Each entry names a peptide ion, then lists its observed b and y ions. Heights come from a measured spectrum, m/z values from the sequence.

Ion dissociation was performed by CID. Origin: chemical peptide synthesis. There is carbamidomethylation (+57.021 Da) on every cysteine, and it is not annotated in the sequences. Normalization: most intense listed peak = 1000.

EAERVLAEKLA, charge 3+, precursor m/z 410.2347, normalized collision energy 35
[201.087,5] [b2]
[203.139,5] [y2]
[230.642,2] [y4²⁺]
[243.619,1] [b4²⁺]
[266.160,108] [y5²⁺]
[293.153,2] [b5²⁺]
[322.703,53] [y6²⁺]
[330.130,1] [b3]
[331.234,24] [y3]
[349.695,16] [b6²⁺]
[372.237,10] [y7²⁺]
[385.214,3] [b7²⁺]
[450.287,23] [y8²⁺]
[460.277,145] [y4]
[513.783,6] [b9²⁺]
[514.809,19] [y9²⁺]
[531.314,1000] [y5]
[550.327,2] [y10²⁺]
[570.325,5] [b10²⁺]
[585.299,2] [b5]
[644.398,41] [y6]
[698.383,1] [b6]
[743.466,1] [y7]
[898.463,1] [b8]

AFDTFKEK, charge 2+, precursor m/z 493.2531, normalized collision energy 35
[147.113,51] [y1]
[219.113,205] [b2]
[276.155,79] [y2]
[276.163,79] [y4²⁺]
[334.140,149] [b3]
[384.200,223] [y6²⁺]
[404.250,76] [y3]
[420.200,14] [b7²⁺]
[435.187,113] [b4]
[457.735,373] [y7²⁺]
[551.319,171] [y4]
[582.256,59] [b5]
[652.366,354] [y5]
[710.351,40] [b6]
[767.393,1000] [y6]
[839.393,216] [b7]
[914.462,23] [y7]

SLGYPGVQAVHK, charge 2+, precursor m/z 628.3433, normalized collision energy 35
[201.123,33] [b2]
[258.145,90] [b3]
[284.172,17] [y2]
[341.206,1] [y6²⁺]
[369.716,1] [y7²⁺]
[383.240,7] [y3]
[418.243,151] [y8²⁺]
[421.208,107] [b4]
[454.277,19] [y4]
[499.775,65] [y9²⁺]
[518.261,11] [b5]
[528.285,199] [y10²⁺]
[555.291,3] [b11²⁺]
[575.282,7] [b6]
[582.336,30] [y5]
[584.827,12] [y11²⁺]
[674.351,14] [b7]
[681.404,9] [y6]
[738.426,31] [y7]
[802.409,11] [b8]
[835.478,1000] [y8]
[873.446,7] [b9]
[972.515,26] [b10]
[998.542,5] [y9]
[1055.563,62] [y10]
[1109.574,29] [b11]
[1168.647,1] [y11]

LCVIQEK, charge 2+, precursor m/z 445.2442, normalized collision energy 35
[147.113,7] [y1]
[259.153,2] [y4²⁺]
[274.122,404] [b2]
[276.155,28] [y2]
[308.687,1] [y5²⁺]
[373.190,134] [b3]
[388.702,84] [y6²⁺]
[404.214,63] [y3]
[486.274,29] [b4]
[517.298,273] [y4]
[614.333,15] [b5]
[616.366,1000] [y5]
[743.376,20] [b6]
[776.397,131] [y6]